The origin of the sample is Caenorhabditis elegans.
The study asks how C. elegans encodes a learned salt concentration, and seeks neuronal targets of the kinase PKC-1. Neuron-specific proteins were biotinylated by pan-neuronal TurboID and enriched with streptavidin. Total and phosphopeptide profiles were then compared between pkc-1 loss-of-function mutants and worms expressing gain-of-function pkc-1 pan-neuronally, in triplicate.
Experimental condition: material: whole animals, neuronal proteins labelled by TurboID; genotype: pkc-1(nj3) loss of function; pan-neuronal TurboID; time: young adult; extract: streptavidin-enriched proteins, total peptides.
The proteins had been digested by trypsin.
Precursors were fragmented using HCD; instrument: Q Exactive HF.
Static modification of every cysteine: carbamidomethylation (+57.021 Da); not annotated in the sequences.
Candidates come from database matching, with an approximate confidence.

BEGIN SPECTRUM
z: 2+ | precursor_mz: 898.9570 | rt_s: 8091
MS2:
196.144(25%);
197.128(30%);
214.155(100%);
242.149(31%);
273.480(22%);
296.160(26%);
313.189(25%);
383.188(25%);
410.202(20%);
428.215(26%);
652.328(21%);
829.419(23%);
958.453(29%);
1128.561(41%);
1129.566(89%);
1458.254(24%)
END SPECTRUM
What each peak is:
m/z 214.155: a2+
m/z 242.149: b2+
m/z 296.160: b3-NH3+
m/z 313.189: b3+
m/z 410.202: b4-H2O+
m/z 428.215: b4+
m/z 652.328: b6-NH3+
m/z 829.419: y7+
m/z 958.453: y8+
m/z 1128.561: y10+
Top candidate: QLADQLGLEFFETSAK
Certainty: 90%
Modified residues: none | Mass error: +0.1 ppm | Share of listed intensity explained: 61% | Backbone bonds with an ion: 6 of 15 | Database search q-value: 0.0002 | Taxon: Caenorhabditis elegans | Precursor neutral mass: 1795.899 Da | Residues the ladder does not order: Q1-L2, Q5-L6, G7-L8, F10-K16